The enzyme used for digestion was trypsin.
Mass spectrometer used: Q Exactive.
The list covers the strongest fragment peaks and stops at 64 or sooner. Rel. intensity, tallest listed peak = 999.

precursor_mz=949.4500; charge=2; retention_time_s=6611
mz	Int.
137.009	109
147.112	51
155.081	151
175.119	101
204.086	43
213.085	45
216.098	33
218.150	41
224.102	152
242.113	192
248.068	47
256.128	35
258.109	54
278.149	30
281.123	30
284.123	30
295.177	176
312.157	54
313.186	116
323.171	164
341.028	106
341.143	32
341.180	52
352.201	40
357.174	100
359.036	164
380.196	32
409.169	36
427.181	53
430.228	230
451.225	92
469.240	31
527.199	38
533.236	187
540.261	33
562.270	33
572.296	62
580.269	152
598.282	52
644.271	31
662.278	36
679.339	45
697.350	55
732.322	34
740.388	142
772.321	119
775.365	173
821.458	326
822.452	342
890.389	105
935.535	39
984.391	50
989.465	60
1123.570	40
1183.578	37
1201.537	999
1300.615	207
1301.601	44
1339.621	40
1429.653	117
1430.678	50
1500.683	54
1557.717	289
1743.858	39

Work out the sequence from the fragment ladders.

With a charge of 2+, the precursor at m/z 949.4500 amounts to 1896.885 Da as a neutral molecule.

y series from the C-terminal end, starting value H2O + H+ (19.018):
y1 147.112: +128.094 = K
y2 218.150: +71.038 = A
y4 430.228: +212.078 = a mass that would fit D + P
y5 533.236: +103.008 = C
y6 662.278: +129.042 = E
y7 775.365: +113.087 = L/I
y8 890.389: +115.024 = D
y9 989.465: +99.076 = V
y11 1201.537: +212.072 = a mass that would fit D + P
y12 1300.615: +99.078 = V
y13 1429.653: +129.038 = E
y14 1500.683: +71.030 = A
y15 1557.717: +57.034 = G
From the final y ion to the whole peptide (MH+): 340.18 = a gap, not read here

From a start of one proton (1.007), the b ions read from the N-terminal end:
b2 155.081: +154.074 = a mass that would fit G + P
b3 242.113: +87.032 = S
b4 341.180: +99.067 = V
b ion 469.240: +128.060 = a mass that would fit Q, or A + G
b ion 598.282: +129.042 = E
b ion 697.350: +99.068 = V

Reading, N- to C-terminus: <gap 154.074>SVGAEV<gap 212.072>VDLEC<gap 212.078>AK (unresolved stretches are given as masses). L = Leu or Ile.

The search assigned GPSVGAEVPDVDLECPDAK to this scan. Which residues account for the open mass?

154.074 = GP (calculated 154.074)
212.072 = PD (calculated 212.080)
212.078 = PD (calculated 212.080)
The peptide's calculated mass is 1896.878 Da.

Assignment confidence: high
Matched peaks: y1 = 147.112 | b2 = 155.081 | int(PD) = 213.085 | y2 = 218.150 | b3-H2O = 224.102 | b3 = 242.113 | int(GAE) = 258.109 | int(PDA) = 284.123 | int(VPD) = 312.157 | a4 = 313.186 | b4-H2O = 323.171 | b4 = 341.180 | int(VGAE) = 357.174 | b5-H2O = 380.196 | int(PDVD) = 427.181 | y4 = 430.228 | b6-H2O = 451.225 | b6 = 469.240 | y5 = 533.236 | int(PDVDL) = 540.261 | b7-H2O = 580.269 | b7 = 598.282 | y6-H2O = 644.271 | y6 = 662.278 | b8-H2O = 679.339 | b8 = 697.350 | y7 = 775.365 | y8 = 890.389 | y9 = 989.465 | y11 = 1201.537 | y12 = 1300.615 | y13 = 1429.653 | y14 = 1500.683 | y15 = 1557.717